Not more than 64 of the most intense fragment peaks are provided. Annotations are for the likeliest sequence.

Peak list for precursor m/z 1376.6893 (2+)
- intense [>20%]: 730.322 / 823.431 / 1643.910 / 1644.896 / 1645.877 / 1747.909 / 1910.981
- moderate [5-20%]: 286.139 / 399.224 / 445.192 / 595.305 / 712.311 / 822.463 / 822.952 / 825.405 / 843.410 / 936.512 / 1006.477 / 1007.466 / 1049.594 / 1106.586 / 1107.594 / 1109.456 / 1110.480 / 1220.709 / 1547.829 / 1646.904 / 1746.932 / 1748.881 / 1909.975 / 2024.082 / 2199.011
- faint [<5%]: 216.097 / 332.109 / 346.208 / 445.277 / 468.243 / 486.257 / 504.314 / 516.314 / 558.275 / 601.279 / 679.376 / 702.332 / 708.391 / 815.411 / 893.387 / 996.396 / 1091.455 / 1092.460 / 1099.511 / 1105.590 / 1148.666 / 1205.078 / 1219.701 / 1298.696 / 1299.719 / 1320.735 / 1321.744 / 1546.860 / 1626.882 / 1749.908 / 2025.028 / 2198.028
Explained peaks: y3 = 346.21 | y4 = 445.28 | y5 = 516.31 | y6 = 679.38 | y8 = 823.43 | y9 = 936.51 | y10 = 1049.59 | y11 = 1148.67 | y12 = 1219.70 | y13 = 1320.74 | y15 = 1546.86 | y16 = 1643.91 | y16++ = 822.46 | y17 = 1746.93 | y18 = 1909.98 | b3 = 286.14 | b4 = 399.22 | b5 = 486.26 | b6 = 601.28 | b7 = 730.32 | b8 = 843.41 | b9 = 1006.48 | y16-NH3 = 1626.88 | b5-H2O = 468.24 | b7-H2O = 712.31 | b8-H2O = 825.41 | b10-H2O = 1091.46 | a7 = 702.33 | a8 = 815.41 | internal SDE = 332.11 | internal LSDE = 445.19 | internal PPETAV = 595.31 | b10-H2O 13C = 1092.46 | y12 13C = 1220.71 | y13 13C = 1321.74
Match: DGILSDEIYCPPETAVLLGSYAVQAK
Assignment confidence: 0.99
PTMs: none
Calculated mass: 2751.3677 Da
Precursor mass error: -1.3 ppm
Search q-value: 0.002
Neutral mass: 2751.364 Da
Order not fixed by the main ion series: D1-I3, P12-E13, G19-S20, Q24-K26

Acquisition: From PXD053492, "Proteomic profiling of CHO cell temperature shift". Derived from Cricetulus griseus. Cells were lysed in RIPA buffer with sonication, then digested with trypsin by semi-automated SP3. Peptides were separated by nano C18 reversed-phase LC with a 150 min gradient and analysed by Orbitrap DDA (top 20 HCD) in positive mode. Sample conditions: strain: CHO-K1 (monoclonal antibody producing); material: cells; medium: SFM-II; treatment: temperature shift to 31 °C. Cleavage enzyme: trypsin. Data were collected with HCD fragmentation on Orbitrap Eclipse.